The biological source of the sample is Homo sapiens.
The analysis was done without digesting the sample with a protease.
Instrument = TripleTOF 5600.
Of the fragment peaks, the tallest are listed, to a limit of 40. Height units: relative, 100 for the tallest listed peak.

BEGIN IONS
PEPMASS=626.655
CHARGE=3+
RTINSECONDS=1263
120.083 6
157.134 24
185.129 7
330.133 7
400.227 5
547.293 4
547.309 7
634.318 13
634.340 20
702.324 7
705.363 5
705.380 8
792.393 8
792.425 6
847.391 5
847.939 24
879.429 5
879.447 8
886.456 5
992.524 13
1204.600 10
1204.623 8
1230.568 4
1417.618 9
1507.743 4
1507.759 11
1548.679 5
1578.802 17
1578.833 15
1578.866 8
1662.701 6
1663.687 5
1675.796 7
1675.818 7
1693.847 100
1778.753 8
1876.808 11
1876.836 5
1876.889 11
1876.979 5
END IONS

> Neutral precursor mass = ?
Neutral mass: 1876.943 Da; formula: (m/z − 1.00728) × 3.

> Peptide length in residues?
It contains 17 residues.

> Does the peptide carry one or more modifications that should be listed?
No reportable modification.

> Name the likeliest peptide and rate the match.
AIDAFRPDLSSASFQRP [0.99]

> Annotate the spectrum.
1693.847 y15; 157.134 a2; 634.340 y5; 1578.802 y14; 992.524 y9; 1507.759 y13; 1204.600 y11; 792.393 y7; 1675.818 y15-H2O; 185.129 b2; 120.083 imm F; 879.429 y8; 400.227 y3; 705.363 y6; 886.456 b8; 547.293 y4

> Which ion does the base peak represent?
The peak at m/z 1693.847 is assigned to y15, which represents the last 15 residues (DAFRPDLSSASFQRP), charge 1+.